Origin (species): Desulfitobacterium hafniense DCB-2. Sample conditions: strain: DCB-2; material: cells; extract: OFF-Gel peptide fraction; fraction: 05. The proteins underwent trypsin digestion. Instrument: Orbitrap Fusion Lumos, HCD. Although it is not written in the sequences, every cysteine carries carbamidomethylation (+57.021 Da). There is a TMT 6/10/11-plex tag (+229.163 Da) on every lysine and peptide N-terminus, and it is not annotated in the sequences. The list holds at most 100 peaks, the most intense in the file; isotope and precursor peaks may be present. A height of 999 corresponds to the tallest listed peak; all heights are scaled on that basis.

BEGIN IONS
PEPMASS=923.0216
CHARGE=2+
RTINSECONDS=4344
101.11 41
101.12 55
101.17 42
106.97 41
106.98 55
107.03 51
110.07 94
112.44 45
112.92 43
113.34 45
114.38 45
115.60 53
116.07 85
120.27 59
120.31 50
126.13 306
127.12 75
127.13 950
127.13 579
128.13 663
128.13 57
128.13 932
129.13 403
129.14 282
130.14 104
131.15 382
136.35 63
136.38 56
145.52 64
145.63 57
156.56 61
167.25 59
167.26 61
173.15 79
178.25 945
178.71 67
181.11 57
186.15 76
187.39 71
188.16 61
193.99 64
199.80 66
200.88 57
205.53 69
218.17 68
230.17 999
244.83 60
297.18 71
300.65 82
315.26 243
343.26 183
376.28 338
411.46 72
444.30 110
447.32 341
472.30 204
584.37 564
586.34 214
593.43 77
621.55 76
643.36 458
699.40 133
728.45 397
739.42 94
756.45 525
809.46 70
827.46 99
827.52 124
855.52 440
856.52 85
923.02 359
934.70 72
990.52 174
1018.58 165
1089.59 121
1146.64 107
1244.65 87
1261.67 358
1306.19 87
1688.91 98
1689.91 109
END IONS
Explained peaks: Imm-H (110.07), tag reporter (126.13), tag reporter (127.12), tag reporter (127.13), tag reporter (127.13), tag reporter (128.13), tag reporter (128.13), tag reporter (128.13), tag reporter (129.13), tag reporter (129.14), tag reporter (130.14), tag reporter (131.15), cleaved tag (230.17), a1 (315.26), b1 (343.26), y1 (376.28), a2 (444.30), y2 (447.32), b2 (472.30), y3 (584.37), b3 (586.34), b4 (643.36), y4 (699.40), a5 (728.45), b5-17 (739.42), b5 (756.45), y5-18 (809.46), y5 (827.46), a6 (827.52), b6 (855.52), b6 isotope (856.52), precursor^2 (923.02), y6 (990.52), b7 (1018.58), y7 (1089.59), b8 (1146.64), b9-17 (1244.65), b9 (1261.67)
Proposed peptide: LENGIVYQDHAK (confidence 99%)
Intensity explained: 77%
Organism: Desulfitobacterium hafniense
Observed mass: 1844.029 Da